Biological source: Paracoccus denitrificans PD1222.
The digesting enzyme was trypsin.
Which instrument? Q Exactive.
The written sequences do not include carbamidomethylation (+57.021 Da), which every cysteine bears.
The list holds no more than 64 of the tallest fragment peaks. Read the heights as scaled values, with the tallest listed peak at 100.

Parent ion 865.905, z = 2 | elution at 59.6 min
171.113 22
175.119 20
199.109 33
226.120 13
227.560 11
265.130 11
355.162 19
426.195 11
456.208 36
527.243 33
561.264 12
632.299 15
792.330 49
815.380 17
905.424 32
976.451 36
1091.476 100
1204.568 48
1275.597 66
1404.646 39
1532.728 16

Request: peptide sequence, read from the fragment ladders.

Given a precursor m/z of 865.905 and a charge of 2+, the neutral mass equals 1729.795 Da.

Reading the y ions from the C-terminus, with water plus a proton (19.018) as the start:
y1 175.119: +156.101 = R
y ion 561.264: +386.145 = a gap (residues unknown)
y ion 632.299: +71.035 = A
y ion 792.330: +160.031 = C(+57.02)
y ion 905.424: +113.094 = L/I
y ion 976.451: +71.027 = A
y ion 1091.476: +115.025 = D
y ion 1204.568: +113.092 = L/I
y ion 1275.597: +71.029 = A
y ion 1404.646: +129.049 = E
Subtracting the last y ion from MH+: 326.16 = a gap (residues unknown)

b series from the N-terminal end, starting value H+ (1.007):
b2 199.109: +198.102 = perhaps P + T (order unknown)
b4 456.208: +257.099 = perhaps A + W, or C(+57.02) + P, or E + Q (order unknown)
b5 527.243: +71.035 = A

Between the cleavages of b 199.109 and y 1404.646, by the precursor mass: 128.06 = Q

The steps fix [198.102]QEALDALCA[386.145]R, where a mass stands for residues that they leave open. Mass does not tell L from I, so L stands for either.

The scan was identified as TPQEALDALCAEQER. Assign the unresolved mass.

198.102: TP, 198.100 by calculation
386.145: EQE, 386.144 by calculation
Total: 1729.794 Da calculated, 1729.795 Da from the precursor.

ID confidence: 0.99
Assignments:
mz,ion
171.113,a2
175.119,y1
199.109,b2
226.120,PQ internal
355.162,PQE internal
426.195,PQEA internal
456.208,b4
527.243,b5
561.264,y4
632.299,y5
792.330,y6
815.380,y14^2
905.424,y7
976.451,y8
1091.476,y9
1204.568,y10
1275.597,y11
1404.646,y12